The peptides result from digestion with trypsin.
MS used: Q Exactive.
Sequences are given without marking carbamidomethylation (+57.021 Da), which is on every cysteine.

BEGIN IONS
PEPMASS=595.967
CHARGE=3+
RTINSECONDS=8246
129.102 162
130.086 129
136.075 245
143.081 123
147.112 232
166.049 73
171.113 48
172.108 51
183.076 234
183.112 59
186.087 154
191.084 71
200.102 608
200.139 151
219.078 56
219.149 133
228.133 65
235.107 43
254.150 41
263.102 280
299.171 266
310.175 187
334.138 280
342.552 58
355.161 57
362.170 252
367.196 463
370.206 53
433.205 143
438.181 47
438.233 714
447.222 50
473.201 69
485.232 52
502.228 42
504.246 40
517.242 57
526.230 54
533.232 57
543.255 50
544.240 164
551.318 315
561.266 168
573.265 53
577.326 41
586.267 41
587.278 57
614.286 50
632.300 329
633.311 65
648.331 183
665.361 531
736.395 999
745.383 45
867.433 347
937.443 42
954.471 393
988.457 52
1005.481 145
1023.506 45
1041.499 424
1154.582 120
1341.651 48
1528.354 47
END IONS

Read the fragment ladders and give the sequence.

For the precursor at m/z 595.967 in charge state 3+, the neutral mass is 1784.879 Da.

For the y series, read from the C-terminus and start from water plus a proton (19.018):
y1 147.112: +128.094 = K
y2 310.175: +163.063 = Y
y3 367.196: +57.021 = G
y4 438.233: +71.037 = A
y5 551.318: +113.085 = L/I
y6 665.361: +114.043 = N
y7 736.395: +71.034 = A
y8 867.433: +131.038 = M
y9 954.471: +87.038 = S
y10 1041.499: +87.028 = S
y11 1154.582: +113.083 = L/I
Subtracting the last y ion from MH+: 631.30 = an unresolved gap

Start at 1.007 (a proton) and follow the b series from the N-terminus:
b2 200.102: +199.095 = possibly A + Q
b3 299.171: +99.069 = V
b5 561.266: +262.095 = possibly D + F, or M + M
b6 632.300: +71.034 = A
b7 745.383: +113.083 = L/I

Together the steps give <199.095>V<262.095>ALSSMANLAGYK, with each open stretch written as its mass. L stands for leucine or isoleucine, which have the same mass.

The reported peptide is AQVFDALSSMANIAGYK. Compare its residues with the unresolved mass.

199.095 = AQ (calculated 199.096)
262.095 = FD (calculated 262.095)
Calculated mass 1784.877 Da; observed 1784.879 Da.

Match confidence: very strong
Assignments: 129.102 = y1-H2O; 130.086 = y1-NH3; 136.075 = Imm-Y; 147.112 = y1; 172.108 = a2; 183.076 = b2-NH3; 186.087 = int(AN); 191.084 = int(SM-CO); 200.102 = b2; 200.139 = int(QV-CO); 219.078 = int(SM); 228.133 = int(QV); 235.107 = int(FD-CO); 263.102 = int(FD); 299.171 = b3; 310.175 = y2; 334.138 = int(FDA); 362.170 = int(VFD); 367.196 = y3; 370.206 = int(ANIA); 433.205 = int(VFDA); 438.233 = y4; 447.222 = int(FDAL); 543.255 = b5-H2O; 544.240 = b5-NH3; 551.318 = y5; 561.266 = b5; 614.286 = b6-H2O; 632.300 = b6; 648.331 = y6-NH3; 665.361 = y6; 736.395 = y7; 745.383 = b7; 867.433 = y8; 937.443 = y9-NH3; 954.471 = y9; 1041.499 = y10; 1154.582 = y11